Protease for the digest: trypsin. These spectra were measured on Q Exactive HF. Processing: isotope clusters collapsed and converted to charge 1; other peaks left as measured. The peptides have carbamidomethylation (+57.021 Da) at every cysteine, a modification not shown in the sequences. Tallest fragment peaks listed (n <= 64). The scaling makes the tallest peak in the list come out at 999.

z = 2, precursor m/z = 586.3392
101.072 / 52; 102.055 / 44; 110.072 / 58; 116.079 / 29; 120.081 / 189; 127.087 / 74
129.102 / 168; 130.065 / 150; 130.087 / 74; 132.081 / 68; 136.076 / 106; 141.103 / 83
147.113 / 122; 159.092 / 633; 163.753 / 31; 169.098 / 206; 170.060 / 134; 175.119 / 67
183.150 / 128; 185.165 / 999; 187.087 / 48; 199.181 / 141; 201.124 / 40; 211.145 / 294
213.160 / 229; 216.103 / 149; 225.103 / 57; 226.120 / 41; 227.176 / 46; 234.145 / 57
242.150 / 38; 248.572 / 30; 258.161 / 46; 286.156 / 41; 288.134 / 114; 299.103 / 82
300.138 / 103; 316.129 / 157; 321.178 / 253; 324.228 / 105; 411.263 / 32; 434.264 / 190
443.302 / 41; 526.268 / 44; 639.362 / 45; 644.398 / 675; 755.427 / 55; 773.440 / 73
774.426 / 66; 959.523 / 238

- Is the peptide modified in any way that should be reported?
  No, there is none to report.

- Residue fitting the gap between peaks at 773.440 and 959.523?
  For a gap of 186.083, the match is tryptophan (W), with residue mass 186.079.

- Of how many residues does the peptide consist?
  It contains 10 residues.

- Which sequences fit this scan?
  IVWEPLISSK (0.99)

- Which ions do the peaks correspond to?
  imm. E: 102.055
y1-H2O+: 129.102
y1-NH3+: 130.087
y1+: 147.113
imm. W: 159.092
int(PL-CO): 183.150
a2+: 185.165
int(LI-CO): 199.181
int(IS): 201.124
int(PL): 211.145
b2+: 213.160
int(LI): 227.176
y2+: 234.145
int(VW-CO): 258.161
int(VW): 286.156
int(WE-CO): 288.134
int(WE): 316.129
y3+: 321.178
int(PLI): 324.228
int(PLIS): 411.263
y4+: 434.264
int(WEPL): 526.268
y6+: 644.398
y7-H2O+: 755.427
y7+: 773.440
y8+: 959.523